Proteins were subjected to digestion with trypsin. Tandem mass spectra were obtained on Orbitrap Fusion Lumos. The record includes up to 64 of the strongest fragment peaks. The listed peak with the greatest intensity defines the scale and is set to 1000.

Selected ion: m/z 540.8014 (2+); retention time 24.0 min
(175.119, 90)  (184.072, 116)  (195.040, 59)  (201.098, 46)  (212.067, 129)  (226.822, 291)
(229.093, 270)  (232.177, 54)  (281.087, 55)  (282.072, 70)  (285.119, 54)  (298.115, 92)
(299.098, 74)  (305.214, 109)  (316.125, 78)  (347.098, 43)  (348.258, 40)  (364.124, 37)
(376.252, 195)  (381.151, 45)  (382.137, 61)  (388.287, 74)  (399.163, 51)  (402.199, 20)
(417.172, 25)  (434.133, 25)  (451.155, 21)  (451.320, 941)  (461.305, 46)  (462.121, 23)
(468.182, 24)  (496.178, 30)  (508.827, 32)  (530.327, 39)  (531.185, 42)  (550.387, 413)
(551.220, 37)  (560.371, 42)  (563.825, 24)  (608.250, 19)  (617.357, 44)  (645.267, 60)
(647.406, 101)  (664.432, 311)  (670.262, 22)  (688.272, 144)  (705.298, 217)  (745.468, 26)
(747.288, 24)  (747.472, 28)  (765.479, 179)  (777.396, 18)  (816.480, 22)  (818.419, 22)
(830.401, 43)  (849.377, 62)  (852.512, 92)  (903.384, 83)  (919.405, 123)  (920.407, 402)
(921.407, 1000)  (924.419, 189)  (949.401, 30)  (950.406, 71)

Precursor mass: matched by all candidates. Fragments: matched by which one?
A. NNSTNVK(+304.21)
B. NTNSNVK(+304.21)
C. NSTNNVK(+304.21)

Option A: NNSTNVK(+304.21). Matched b and y fragment ions: 8 for A, 4 for B and 4 for C.

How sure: almost certain
Peak assignments:
| m/z | ion |
|---|---|
| 201.098 | a2 |
| 212.067 | b2-NH3 |
| 229.093 | b2 |
| 298.115 | b3-H2O |
| 299.098 | b3-NH3 |
| 305.214 | whole tag |
| 316.125 | b3 |
| 399.163 | b4-H2O |
| 402.199 | int(STNV) |
| 417.172 | b4 |
| 451.320 | y1 |
| 550.387 | y2 |
| 647.406 | y3-NH3 |
| 664.432 | y3 |
| 747.472 | y4-H2O |
| 765.479 | y4 |
| 852.512 | y5 |